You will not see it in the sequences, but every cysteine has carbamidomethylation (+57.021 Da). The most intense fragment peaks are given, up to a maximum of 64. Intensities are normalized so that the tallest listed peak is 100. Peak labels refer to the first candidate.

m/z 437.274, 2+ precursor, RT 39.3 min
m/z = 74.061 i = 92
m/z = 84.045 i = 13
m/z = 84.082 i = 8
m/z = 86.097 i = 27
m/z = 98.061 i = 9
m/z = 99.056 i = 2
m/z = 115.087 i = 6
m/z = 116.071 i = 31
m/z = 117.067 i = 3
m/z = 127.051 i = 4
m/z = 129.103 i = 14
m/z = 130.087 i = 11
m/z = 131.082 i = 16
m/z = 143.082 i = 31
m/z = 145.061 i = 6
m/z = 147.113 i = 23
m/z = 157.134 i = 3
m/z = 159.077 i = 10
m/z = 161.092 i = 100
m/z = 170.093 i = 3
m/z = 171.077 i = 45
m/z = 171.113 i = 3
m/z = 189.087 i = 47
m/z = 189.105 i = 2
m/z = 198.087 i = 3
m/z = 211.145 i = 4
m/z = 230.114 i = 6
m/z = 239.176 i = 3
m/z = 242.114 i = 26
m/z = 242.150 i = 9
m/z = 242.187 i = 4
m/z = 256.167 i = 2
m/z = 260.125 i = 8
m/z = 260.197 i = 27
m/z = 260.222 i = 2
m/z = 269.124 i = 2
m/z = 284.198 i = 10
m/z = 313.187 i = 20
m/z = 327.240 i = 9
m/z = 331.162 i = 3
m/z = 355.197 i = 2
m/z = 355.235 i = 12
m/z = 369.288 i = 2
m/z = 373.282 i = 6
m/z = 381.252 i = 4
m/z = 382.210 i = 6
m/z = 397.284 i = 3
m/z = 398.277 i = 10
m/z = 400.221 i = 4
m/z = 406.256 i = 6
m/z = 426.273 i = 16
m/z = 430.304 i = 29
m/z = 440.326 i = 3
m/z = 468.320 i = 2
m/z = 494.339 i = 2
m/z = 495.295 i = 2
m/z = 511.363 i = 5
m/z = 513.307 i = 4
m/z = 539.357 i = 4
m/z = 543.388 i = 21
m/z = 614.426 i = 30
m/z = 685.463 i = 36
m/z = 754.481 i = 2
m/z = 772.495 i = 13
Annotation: y1 +K (147.113) | y2 +L (260.197) | y3 +L (373.282) | y4 +G (430.304) | y5 +L (543.388) | y6 +A (614.426) | y7 +A (685.463) | y8 +S (772.495) | b2 +TS (189.087) | b3 +A (260.125) | b4 +A (331.162) | y1-H2O (129.103) | y1-NH3 (130.087) | y2-H2O (242.187) | y8-H2O (754.481) | b2-H2O (171.077) | b3-H2O (242.114) | a1 (74.061) | a2 (161.092) | internal AA-CO (115.087) | internal SA-CO (131.082) | internal AA (143.082) | internal SA (159.077) | internal LG (171.113) | internal SAA (230.114) | internal ALG (242.150) | internal AAL (256.167) | internal LGL (284.198) | internal AALG (313.187) | internal ALGL (355.235) | internal LGLL (397.284) | imm(K-NH3) (84.082) | imm(L/I) (86.097)
Suggested sequence: TSAALGLLK - firm
Elemental formula: C39H72N10O12 | Bonds covered: 8 of 8 | Precursor neutral mass: 872.533 Da

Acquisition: The sample analysed here came from Fusarium graminearum. The sample: extract: stress granule-enriched fraction. Proteolysis: trypsin. MS instrument: Q Exactive.